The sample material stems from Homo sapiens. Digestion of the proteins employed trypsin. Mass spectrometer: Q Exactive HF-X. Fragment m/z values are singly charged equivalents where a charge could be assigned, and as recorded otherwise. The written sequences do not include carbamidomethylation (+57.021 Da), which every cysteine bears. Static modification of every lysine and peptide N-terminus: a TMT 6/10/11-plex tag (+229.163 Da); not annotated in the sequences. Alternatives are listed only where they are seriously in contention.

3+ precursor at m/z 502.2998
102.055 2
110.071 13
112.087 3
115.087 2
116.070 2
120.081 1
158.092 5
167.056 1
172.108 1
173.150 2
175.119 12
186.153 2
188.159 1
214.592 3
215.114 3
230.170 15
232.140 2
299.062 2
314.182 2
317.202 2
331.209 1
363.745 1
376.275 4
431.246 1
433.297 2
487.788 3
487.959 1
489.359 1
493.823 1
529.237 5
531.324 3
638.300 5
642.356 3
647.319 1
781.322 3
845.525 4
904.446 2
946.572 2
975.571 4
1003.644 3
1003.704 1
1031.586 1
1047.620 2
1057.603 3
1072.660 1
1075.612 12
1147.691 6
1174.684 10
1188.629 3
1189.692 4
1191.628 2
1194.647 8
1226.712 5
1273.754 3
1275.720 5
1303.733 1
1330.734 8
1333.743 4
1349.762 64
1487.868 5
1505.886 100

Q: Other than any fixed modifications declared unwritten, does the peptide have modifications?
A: No, none.

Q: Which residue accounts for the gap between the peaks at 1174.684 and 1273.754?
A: Taking the difference yields 99.070, in agreement with valine (V), residue mass 99.068.

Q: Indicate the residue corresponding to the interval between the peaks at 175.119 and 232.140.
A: The residue matching the gap of 57.021 is glycine (G), residue mass 57.021.

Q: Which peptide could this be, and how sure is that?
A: SNGKETVVGR (near certain, 99%)

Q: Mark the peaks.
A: 230.170 is tag ion, 175.119 is y1, 1075.612 is b6, 1174.684 is b7, 158.092 is y1-NH3, 845.525 is b4, 112.087 is imm R-NH3, 531.324 is y5, 487.788 is b5++, 642.356 is y6-H2O, 1273.754 is b8, 1057.603 is b6-H2O, 215.114 is y2-NH3, 102.055 is imm E, 1047.620 is a6, 232.140 is y2, 317.202 is b1, 314.182 is y3-NH3, 331.209 is y3, 431.246 is b2

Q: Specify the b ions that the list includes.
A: b1, b2, b4, b5, b6, b7 and b8.

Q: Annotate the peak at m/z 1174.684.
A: The peak at m/z 1174.684 is b7: the first 7 residues (SNGKETV), charge 1+.

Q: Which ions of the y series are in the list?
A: y1, y2, y3 and y5.